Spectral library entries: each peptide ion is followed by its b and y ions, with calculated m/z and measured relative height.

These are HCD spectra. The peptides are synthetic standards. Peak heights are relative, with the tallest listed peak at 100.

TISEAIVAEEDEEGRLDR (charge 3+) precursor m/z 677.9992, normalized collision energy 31
175.119 8 y1
215.139 15 b2
302.171 2 b3
431.214 1 b4
437.723 3 y7^2+
495.236 2 y8^2+
502.251 2 b5
559.757 2 y9^2+
616.353 1 y5
624.279 3 y10^2+
659.797 12 y11^2+
709.331 23 y12^2+
765.873 19 y13^2+
801.392 18 y14^2+
865.913 8 y15^2+
874.438 3 y7
909.429 100 y16^2+

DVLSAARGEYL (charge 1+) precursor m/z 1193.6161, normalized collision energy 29
415.219 3 b4
486.256 6 b5
557.293 5 b6
713.394 25 b7
899.458 32 b9
1062.521 10 b10
1078.589 100 y10

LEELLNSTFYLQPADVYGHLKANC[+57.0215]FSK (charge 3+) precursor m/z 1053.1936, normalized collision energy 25
147.113 1 y1
234.145 2 y2
243.134 68 b2
372.177 100 b3
381.213 2 y3
485.261 84 b4
541.244 4 y4
552.785 2 y9^2+
581.295 7 y10^2+
598.345 34 b5
655.287 4 y5
662.827 5 y11^2+
712.388 20 b6
726.324 10 y6
769.875 4 y13^2+
799.420 10 b7
805.393 3 y14^2+
853.920 98 y15^2+
854.419 93 y7
900.467 5 b8
917.949 29 y16^2+
967.503 9 y8
974.491 41 y17^2+
1047.536 35 b9
1056.023 59 y18^2+
1104.562 2 y9
1129.557 46 y19^2+
1161.583 6 y10
1180.081 44 y20^2+
1210.599 5 b10
1223.597 53 y21^2+
1280.618 93 y22^2+
1323.683 4 b11
1324.647 8 y11
1337.160 40 y23^2+
1393.702 9 y24^2+
1423.715 6 y12
1451.742 3 b12
1458.224 8 y25^2+
1706.832 16 y15
1834.891 2 y16

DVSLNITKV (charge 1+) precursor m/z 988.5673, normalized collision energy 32
215.103 44 b2
246.181 40 y2
302.135 89 b3
347.229 40 y3
415.219 41 b4
460.313 30 y4
529.262 100 b5
574.356 38 y5
642.346 82 b6
687.440 11 y6
743.393 19 b7
774.472 21 y7
873.540 12 y8

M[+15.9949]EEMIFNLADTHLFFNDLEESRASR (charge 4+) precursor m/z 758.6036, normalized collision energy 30
175.119 5 y1
277.085 66 b2
288.664 8 y5^2+
333.188 2 y3
353.186 5 y6^2+
406.128 75 b3
474.249 27 y8^2+
531.762 1 y9^2+
537.168 30 b4
574.285 15 y14^3+
576.321 3 y5
588.784 4 y10^2+
607.967 21 y15^3+
646.310 9 y16^3+
650.252 8 b5
662.318 15 y11^2+
669.989 17 y17^3+
705.364 2 y6
707.684 18 y18^3+
735.852 50 y12^2+
745.698 31 y19^3+
792.394 42 y13^2+
794.721 100 y20^3+
832.415 31 y21^3+
860.924 21 y14^2+
876.095 20 y22^3+
911.448 22 y15^2+
919.110 10 y23^3+
947.490 4 y8
962.124 3 y24^3+
968.961 26 y16^2+
1004.480 43 y17^2+
1061.022 14 y18^2+
1062.517 4 y9
1118.043 18 y19^2+
1191.577 18 y20^2+
1248.119 3 y21^2+

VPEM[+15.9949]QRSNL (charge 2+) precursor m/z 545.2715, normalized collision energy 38
132.102 6 y1
197.128 14 b2
246.145 3 y2
326.171 4 b3
333.177 2 y3
479.724 3 b8^2+
489.278 13 y4
495.737 100 y8^2+
617.337 34 y5
764.372 65 y6
893.415 92 y7
990.467 33 y8

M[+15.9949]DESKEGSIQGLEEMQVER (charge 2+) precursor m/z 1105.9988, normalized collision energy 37
175.119 66 y1
263.070 57 b2
304.162 19 y2
392.112 46 b3
403.230 16 y3
479.144 8 b4
531.289 22 y4
662.329 44 y5
736.282 10 b6
791.372 37 y6
866.930 11 y15^2+
910.446 8 y16^2+
920.414 29 y7
1033.498 22 y8
1090.520 100 y9
1218.578 67 y10
1331.662 34 y11
1418.694 29 y12
1475.716 96 y13
1604.758 50 y14

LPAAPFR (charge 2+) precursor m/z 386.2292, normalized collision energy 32
175.119 26 y1
211.144 8 b2
329.687 66 y6^2+
419.240 30 y3
490.277 48 y4
561.314 100 y5
658.367 30 y6

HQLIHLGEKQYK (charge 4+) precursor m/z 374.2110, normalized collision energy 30
147.113 64 y1
219.621 3 y3^2+
266.125 88 b2
283.668 3 y4^2+
310.171 42 b8^3+
310.176 42 y2
315.180 96 b5^2+
334.850 11 y8^3+
371.722 17 b6^2+
376.701 22 y6^2+
379.209 100 b3
395.556 5 b10^3+
400.232 48 b7^2+
410.240 4 y10^3+
433.243 17 y7^2+
438.235 25 y3
449.910 4 b11^3+
464.754 31 b8^2+
492.293 95 b4
501.772 26 y8^2+
528.801 12 b9^2+
558.314 4 y9^2+
566.330 13 y4
629.352 39 b5
752.394 34 y6
865.478 5 y7

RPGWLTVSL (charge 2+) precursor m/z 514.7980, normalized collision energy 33
132.102 52 y1
219.134 100 y2
254.161 7 b2
305.677 3 b5^2+
356.200 13 b6^2+
405.735 4 b7^2+
449.251 3 b8^2+
497.262 17 b4
610.346 25 b5
711.394 73 b6
810.462 80 b7
897.494 37 b8

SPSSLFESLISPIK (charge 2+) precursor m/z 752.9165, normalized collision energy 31
147.113 43 y1
185.092 58 b2
260.197 14 y2
272.124 25 b3
357.250 48 y3
359.156 35 b4
444.282 64 y4
472.240 33 b5
557.366 17 y5
619.309 16 b6
670.450 11 y6
709.401 22 y13^2+
757.482 56 y7
886.524 59 y8
1033.593 100 y9
1146.677 30 y10
1233.709 18 y11
1320.741 37 y12